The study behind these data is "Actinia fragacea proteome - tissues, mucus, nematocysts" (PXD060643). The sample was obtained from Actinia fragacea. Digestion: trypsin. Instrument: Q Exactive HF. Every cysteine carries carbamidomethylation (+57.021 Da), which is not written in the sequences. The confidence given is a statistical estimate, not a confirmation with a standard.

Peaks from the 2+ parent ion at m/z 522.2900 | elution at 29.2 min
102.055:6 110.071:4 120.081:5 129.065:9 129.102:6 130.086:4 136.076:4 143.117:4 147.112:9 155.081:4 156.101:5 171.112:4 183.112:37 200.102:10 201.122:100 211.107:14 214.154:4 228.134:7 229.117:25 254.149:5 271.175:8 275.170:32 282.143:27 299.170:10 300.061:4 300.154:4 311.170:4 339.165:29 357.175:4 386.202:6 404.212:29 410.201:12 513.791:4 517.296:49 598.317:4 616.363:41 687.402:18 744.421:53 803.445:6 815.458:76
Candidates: {"EVAGAVIEGAK": 0.99}
Modified residues: none
Elemental formula: C45H78N12O16
Mass error: -0.4 ppm
Share of listed intensity explained: 86%
Backbone bonds with an ion: 8 of 10
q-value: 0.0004
From protein: DELTA-actitoxin-Afr1b (P0DUW8)
Observed mass: 1042.565 Da
Termini: one end was not made by the enzyme
Explained peaks:
201.122	a2+
815.458	y9+
744.421	y8+
517.296	y5+
616.363	y6+
275.170	y3+
339.165	b4-H2O+
404.212	y4+
282.143	b3-H2O+
229.117	b2+
687.402	y7+
211.107	b2-H2O+
410.201	b5-H2O+
200.102	int. AGA
299.170	int. VAGA
129.065	int. AG
147.112	y1+
228.134	int. VAG
102.055	a1+
386.202	y4-H2O+
129.102	y1-H2O+
357.175	b4+
171.112	int. VA
143.117	int. VA-CO
130.086	y1-NH3+
300.154	b3+